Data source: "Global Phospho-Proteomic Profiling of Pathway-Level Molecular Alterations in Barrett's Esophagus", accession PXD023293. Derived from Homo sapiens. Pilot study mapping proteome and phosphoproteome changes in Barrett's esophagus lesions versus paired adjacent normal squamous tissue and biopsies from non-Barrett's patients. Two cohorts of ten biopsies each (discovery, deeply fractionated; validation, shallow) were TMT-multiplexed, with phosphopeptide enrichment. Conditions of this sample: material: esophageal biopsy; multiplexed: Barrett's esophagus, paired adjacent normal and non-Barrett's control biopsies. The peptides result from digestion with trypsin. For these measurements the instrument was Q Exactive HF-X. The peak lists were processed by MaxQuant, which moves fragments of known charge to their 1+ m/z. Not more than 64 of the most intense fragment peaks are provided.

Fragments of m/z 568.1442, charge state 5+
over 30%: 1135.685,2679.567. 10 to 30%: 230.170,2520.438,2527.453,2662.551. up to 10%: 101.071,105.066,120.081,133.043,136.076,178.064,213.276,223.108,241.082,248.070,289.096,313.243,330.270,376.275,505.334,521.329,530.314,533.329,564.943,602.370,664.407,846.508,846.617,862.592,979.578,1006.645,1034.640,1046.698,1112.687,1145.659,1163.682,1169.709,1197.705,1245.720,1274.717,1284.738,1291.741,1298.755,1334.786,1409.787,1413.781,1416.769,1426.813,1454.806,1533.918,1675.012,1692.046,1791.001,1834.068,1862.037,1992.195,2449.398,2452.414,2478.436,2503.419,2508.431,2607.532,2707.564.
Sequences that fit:
1. [TMT6plex]-SK[TMT6plex]GDALDK[TMT6plex]C[Carbamidomethyl]QAELK[TMT6plex]K[TMT6plex] 0.90
Mods: a TMT 6/10/11-plex tag on the N-terminus, a TMT 6/10/11-plex tag on K2, a TMT 6/10/11-plex tag on K8, carbamidomethylation on C9, a TMT 6/10/11-plex tag on K14 and a TMT 6/10/11-plex tag on K15
Calculated mass: 2835.6866 Da
Precursor error: -0.7 ppm
Explained intensity: 15%
Bonds covered: 7 of 14
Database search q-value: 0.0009
Protein match: BAR/IMD domain-containing adapter protein 2 (BAIAP2, Q9UQB8)
Location: 129-143
Taxon: Homo sapiens
Precursor neutral mass: 2835.685 Da
Residues whose order the peaks leave open: S1-D4, A5-D7, C9-Q10, L13-K14
Peak annotations: {"101.071": "imm. Q", "133.043": "imm. C(cam)", "230.170": "whole tag", "376.275": "y1", "664.407": "y11+++", "846.508": "b4", "846.617": "y3", "1046.698": "y5", "1145.659": "b7", "1334.786": "y7", "1675.012": "y8-NH3", "1692.046": "y8", "1791.001": "b10", "1862.037": "b11"}